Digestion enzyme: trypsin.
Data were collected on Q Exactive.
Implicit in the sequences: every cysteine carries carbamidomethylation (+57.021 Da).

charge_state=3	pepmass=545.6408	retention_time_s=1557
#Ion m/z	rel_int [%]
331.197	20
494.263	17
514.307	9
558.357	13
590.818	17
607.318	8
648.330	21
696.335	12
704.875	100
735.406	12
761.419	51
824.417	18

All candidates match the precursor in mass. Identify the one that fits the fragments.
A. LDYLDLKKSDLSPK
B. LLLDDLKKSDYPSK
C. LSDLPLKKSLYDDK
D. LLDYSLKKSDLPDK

LLLDDLKKSDYPSK (B).

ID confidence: near certain, 99%
Peak labels: y3 = 331.197, y4 = 494.263, y7 = 824.417, y10++ = 590.818, y11++ = 648.330, y12++ = 704.875, y13++ = 761.419